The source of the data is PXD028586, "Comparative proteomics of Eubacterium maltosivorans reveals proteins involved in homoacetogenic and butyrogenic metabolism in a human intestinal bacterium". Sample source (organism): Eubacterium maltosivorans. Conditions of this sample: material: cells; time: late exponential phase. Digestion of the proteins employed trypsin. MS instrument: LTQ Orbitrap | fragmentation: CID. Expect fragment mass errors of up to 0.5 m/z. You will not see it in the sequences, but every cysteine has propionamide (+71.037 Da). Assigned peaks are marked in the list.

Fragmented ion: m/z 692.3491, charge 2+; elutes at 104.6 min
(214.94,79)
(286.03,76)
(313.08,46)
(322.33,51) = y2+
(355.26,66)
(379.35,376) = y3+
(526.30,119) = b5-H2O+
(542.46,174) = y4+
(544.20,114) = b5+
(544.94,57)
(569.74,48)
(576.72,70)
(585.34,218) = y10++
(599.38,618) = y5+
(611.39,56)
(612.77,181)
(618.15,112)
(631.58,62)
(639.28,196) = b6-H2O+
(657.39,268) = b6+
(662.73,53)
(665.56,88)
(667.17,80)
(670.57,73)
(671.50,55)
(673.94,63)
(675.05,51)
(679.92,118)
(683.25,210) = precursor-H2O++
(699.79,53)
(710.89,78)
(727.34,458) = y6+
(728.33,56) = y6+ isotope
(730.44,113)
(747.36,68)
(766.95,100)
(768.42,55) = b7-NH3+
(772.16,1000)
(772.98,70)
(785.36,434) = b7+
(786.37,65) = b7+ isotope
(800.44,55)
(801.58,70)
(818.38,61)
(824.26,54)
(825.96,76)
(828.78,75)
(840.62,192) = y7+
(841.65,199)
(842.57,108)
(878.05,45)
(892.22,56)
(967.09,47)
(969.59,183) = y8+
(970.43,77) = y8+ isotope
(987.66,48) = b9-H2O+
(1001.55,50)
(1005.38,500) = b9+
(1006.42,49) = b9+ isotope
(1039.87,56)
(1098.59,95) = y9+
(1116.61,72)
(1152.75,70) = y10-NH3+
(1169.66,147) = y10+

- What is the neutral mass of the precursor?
  That works out to 1382.684 Da: (m/z − 1.00728) × 2.

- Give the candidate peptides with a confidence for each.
  TLAEELQGYGFR
Confidence: very strong

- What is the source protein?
  2-methylserine hydroxymethyltransferase (mshmt, A0A4P9CBU7), residues 292 to 303.

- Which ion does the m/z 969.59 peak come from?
  m/z 969.59 = y8+; the last 8 residues (ELQGYGFR), charge 1+.